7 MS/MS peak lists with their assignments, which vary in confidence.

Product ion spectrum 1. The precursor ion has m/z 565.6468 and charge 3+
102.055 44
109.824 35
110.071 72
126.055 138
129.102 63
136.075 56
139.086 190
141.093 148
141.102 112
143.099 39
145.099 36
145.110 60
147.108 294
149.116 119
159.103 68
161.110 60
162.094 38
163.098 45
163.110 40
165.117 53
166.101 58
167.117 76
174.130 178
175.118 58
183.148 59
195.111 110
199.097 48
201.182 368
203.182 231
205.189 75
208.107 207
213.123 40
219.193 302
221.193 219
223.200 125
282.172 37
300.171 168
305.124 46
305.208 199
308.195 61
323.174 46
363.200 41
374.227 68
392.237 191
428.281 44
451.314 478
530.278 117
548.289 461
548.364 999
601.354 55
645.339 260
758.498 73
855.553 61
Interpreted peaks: 548.36 y2, 451.31 y1, 548.29 b3-H3PO4, 645.34 b4-H3PO4, 305.21 tag ion, 392.24 b1, 758.50 y4, 308.20 int. PPL, 855.55 y5, 428.28 y5++
Top candidate: (itraq8)-SSS(ph)PPPPLPK(itraq8) (0.85); (itraq8)-SS(ph)SPPPPLPK(itraq8) (0.15)
Explained intensity: 39% | Bond coverage: 5 of 9

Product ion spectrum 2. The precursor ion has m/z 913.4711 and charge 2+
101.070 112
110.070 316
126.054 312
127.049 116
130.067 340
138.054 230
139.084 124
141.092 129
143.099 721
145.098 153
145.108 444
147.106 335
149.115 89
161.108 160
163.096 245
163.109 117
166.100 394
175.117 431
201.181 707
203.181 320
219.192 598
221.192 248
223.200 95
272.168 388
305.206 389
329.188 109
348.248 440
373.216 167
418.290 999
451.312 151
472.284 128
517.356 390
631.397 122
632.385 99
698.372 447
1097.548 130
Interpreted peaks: 418.29 b1, 698.37 y6, 175.12 y1, 517.36 b2, 305.21 tag ion, 272.17 y2, 373.22 y3, 1097.55 y11-H3PO4, 472.28 y4, 631.40 b3
Top candidate: (itraq8)-LVNSAATS(ph)PEVTPR (0.55); (itraq8)-LVNS(ph)AATSPEVTPR (0.30); (itraq8)-LVNSAAT(ph)SPEVTPR (0.10)

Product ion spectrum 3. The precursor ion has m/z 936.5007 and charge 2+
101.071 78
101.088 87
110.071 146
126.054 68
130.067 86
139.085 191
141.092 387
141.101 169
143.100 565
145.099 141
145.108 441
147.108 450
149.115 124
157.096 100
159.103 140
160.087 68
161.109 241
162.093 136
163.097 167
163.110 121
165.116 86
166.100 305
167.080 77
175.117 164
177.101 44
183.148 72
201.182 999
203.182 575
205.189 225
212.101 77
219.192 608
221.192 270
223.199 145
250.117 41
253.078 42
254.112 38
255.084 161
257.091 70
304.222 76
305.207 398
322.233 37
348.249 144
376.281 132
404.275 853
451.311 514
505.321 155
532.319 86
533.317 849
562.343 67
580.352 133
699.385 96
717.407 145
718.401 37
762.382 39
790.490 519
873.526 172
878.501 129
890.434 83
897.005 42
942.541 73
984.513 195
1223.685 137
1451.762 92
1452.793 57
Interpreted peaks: 404.28 b1, 533.32 b2, 790.49 y4, 451.31 y1, 305.21 tag ion, 984.51 b7-H3PO4, 873.53 y5-H3PO4, 505.32 a2, 580.35 y2, 376.28 a1, 699.39 b4-H2O, 562.34 y2-H2O
Top candidate: (itraq8)-VEPSPST(ph)PLEK(itraq8) (0.90); (itraq8)-VEPSPS(ph)TPLEK(itraq8) (0.05)
Explained intensity: 31% | Bond coverage: 5 of 10

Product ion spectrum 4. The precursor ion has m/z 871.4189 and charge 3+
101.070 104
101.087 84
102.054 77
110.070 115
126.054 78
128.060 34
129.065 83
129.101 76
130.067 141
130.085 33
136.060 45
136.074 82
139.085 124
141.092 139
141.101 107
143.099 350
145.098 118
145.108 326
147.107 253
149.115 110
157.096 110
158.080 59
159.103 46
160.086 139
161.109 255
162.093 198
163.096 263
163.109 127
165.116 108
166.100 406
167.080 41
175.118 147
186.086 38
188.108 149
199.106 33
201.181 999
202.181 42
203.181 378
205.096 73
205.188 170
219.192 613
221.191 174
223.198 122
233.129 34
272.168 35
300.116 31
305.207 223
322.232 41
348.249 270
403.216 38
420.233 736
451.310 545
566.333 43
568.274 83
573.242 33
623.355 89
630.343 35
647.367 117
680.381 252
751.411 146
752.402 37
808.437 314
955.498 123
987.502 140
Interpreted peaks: 420.23 b1, 451.31 y1, 808.44 y6, 680.38 y4, 305.21 tag ion, 751.41 y5, 987.50 b7-H3PO4, 955.50 y7, 647.37 b3, 623.36 y3, 102.05 imm(E), 566.33 y2, 186.09 int. GAG, 630.34 b3-NH3, 573.24 int. PSASTE
Top candidate: (itraq8)-DARPSSS(ph)PSASTEFGAGGDK(itraq8) (0.45); (itraq8)-DARPSSSPSAS(ph)TEFGAGGDK(itraq8) (0.10); (itraq8)-DARPSS(ph)SPSASTEFGAGGDK(itraq8) (0.10); (itraq8)-DARPSSSPS(ph)ASTEFGAGGDK(itraq8) (0.10); anything else (0.25)

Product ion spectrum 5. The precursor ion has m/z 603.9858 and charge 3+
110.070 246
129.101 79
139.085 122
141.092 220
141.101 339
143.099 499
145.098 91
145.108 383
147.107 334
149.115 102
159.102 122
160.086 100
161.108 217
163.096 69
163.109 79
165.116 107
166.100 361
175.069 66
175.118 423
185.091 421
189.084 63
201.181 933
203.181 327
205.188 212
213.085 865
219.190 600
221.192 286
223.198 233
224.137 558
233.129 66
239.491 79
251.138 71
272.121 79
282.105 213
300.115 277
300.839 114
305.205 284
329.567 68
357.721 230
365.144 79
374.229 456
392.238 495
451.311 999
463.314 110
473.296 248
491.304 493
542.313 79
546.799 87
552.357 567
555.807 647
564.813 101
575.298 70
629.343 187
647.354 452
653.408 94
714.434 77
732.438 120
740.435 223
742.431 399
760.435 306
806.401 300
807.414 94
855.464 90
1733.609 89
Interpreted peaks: 451.31 y1, 552.36 y2, 392.24 b1, 491.30 b2, 647.35 b4-H3PO4, 760.44 b5-H3PO4, 300.12 int. PDS, 473.30 b2-H2O, 740.44 y4, 282.11 int. PDS-H2O, 463.31 a2, 653.41 y3, 855.46 y5
Top candidate: (itraq8)-SVSS(ph)LPDSTTK(itraq8) (0.50); (itraq8)-SVS(ph)SLPDSTTK(itraq8) (0.45)

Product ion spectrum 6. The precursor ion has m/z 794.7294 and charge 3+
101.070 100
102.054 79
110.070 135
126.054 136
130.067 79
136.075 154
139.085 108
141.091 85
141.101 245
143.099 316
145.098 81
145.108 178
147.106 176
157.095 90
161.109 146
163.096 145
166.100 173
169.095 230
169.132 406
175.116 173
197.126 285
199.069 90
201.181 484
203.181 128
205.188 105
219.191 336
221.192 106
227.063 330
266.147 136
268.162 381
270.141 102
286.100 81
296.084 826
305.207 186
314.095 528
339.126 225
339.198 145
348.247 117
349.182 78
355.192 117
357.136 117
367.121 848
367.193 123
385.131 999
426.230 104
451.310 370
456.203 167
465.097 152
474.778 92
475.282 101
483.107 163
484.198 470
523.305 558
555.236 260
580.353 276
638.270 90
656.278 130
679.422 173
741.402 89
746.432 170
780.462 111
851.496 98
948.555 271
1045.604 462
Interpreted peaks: 385.13 b4-H3PO4, 523.31 y7++, 314.10 b3-H3PO4, 484.20 b5-H3PO4, 1045.60 y7, 268.16 int. PVA, 451.31 y1, 227.06 b2-H3PO4, 580.35 y2, 948.56 y6, 555.24 b6-H3PO4, 305.21 tag ion, 679.42 y3, 483.11 b4, 465.10 b4-H2O, 339.20 int. PVAA, 266.15 int. APP, 656.28 b7-H3PO4, 367.19 int. PPAT, 355.19 int. ASPV, 780.46 y4, 270.14 int. PAT, 475.28 y6++ 13C, 851.50 y5, 474.78 y6++, 102.05 imm(E)
Top candidate: (ac)-S(ph)DSAVATSASPVAAPPATVEK(itraq8) (0.60); (ac)-SDS(ph)AVATSASPVAAPPATVEK(itraq8) (0.35)

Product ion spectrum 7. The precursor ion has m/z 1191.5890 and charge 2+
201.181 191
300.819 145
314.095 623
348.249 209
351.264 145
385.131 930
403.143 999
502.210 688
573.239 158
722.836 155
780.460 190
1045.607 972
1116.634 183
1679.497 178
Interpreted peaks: 403.14 b4, 1045.61 y7, 385.13 b4-H2O, 502.21 b5, 314.10 b3-H2O
Top candidate: (ac)-SDSAVATSAS(ph)PVAAPPATVEK(itraq8) (0.50); (ac)-SDSAVATS(ph)ASPVAAPPATVEK(itraq8) (0.05); anything else (0.45)

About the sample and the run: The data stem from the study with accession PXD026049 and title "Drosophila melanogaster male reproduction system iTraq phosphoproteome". The sample originates from Drosophila melanogaster. Sample details: material: male reproductive system (testis, accessory gland, ejaculatory duct, ejaculatory bulb); extract: TiO2 phosphopeptide enrichment; mixed conditions: Wolbachia wMel-infected and uninfected males, 3 replicates each. The digestion used trypsin. Fragmentation by HCD; spectra measured on Q Exactive HF.